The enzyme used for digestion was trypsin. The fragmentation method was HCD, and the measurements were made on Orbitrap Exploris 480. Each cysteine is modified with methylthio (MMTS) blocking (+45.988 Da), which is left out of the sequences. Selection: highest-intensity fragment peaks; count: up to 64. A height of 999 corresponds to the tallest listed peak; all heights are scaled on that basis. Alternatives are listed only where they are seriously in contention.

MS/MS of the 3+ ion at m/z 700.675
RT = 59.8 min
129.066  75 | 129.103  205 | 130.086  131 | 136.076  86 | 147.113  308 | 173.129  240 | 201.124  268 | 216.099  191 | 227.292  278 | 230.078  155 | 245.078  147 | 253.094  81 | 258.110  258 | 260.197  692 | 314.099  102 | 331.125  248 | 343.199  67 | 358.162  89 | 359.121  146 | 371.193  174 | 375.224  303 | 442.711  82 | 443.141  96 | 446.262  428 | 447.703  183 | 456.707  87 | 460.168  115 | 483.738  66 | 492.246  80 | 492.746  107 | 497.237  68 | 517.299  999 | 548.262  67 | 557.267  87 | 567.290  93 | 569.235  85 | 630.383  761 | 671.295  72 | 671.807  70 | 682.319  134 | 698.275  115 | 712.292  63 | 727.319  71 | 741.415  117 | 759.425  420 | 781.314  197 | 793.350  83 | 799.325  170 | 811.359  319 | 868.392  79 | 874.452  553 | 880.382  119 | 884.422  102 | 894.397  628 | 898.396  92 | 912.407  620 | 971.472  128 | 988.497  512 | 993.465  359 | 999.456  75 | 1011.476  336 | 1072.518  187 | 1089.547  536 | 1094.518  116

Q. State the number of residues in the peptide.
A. It contains 19 residues.

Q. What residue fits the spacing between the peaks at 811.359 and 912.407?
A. The difference is 101.048, which corresponds to threonine (T), residue mass 101.048.

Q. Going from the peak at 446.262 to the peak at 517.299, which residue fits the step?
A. The distance between the peaks is 71.037, which fits the residue mass of alanine (A), 71.037.

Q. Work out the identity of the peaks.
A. 129.103 [y1-H2O]; 130.086 [y1-NH3]; 147.113 [y1]; 173.129 [a2]; 201.124 [b2]; 216.099 [internal TN]; 230.078 [internal ND]; 245.078 [internal DE]; 253.094 [internal HD]; 258.110 [internal AAD]; 260.197 [y2]; 331.125 [internal TND]; 358.162 [internal DEI]; 359.121 [internal NDE]; 371.193 [internal IAAD]; 375.224 [y3]; 446.262 [y4]; 447.703 [b8-H2O++]; 456.707 [b8++]; 460.168 [internal TNDE]; 497.237 [b9-H2O++]; 517.299 [y5]; 567.290 [b5]; 630.383 [y6]; 671.295 [b12++]; 682.319 [b6]; 741.415 [y7-H2O]; 759.425 [y7]; 793.350 [b7-H2O]; 811.359 [b7]; 874.452 [y8]; 894.397 [b8-H2O]; 912.407 [b8]; 971.472 [y9-NH3]; 988.497 [y9]; 993.465 [b9-H2O]; 1011.476 [b9]; 1072.518 [y10-NH3]; 1089.547 [y10]; 1094.518 [b10-H2O]

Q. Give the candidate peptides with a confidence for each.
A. ISTQHDETVTNDEIAADLK [99%]